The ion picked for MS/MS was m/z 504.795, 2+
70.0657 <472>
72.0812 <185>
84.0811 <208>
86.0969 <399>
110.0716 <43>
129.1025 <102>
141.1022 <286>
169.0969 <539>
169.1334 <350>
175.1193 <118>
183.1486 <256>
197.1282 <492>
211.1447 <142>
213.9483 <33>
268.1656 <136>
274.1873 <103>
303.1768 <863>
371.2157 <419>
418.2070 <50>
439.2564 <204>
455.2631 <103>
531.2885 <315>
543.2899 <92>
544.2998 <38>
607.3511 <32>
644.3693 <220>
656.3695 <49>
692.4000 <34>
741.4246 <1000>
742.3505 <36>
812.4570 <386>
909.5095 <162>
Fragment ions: 70.07 (imm(P)), 72.08 (imm(V)), 86.10 (imm(L/I)), 141.10 (int. PA-CO), 169.10 (int. PA), 169.13 (a2), 175.12 (y1), 183.15 (int. PI-CO), 197.13 (b2), 211.14 (int. PI), 268.17 (b3), 303.18 (y2), 371.22 (y6²⁺), 418.21 (y3), 439.26 (int. PIID), 455.26 (y8²⁺), 531.29 (y4), 644.37 (y5), 741.42 (y6), 812.46 (y7), 909.51 (y8)
Interpretation: VPAPIIDQR
Assignment confidence: very strong
Elemental formula: C45H77N13O13 | Theoretical neutral mass: 1007.5764 Da | Bond coverage: 8 of 8 | Order taken from the database: none

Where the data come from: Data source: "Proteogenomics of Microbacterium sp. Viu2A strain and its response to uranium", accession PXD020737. Species: Microbacterium sp. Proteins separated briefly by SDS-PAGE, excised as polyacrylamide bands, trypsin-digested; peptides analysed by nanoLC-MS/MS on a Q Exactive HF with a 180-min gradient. Experimental condition: strain: Viu2A. The digestion used trypsin. Instrument for these spectra: Q Exactive HF.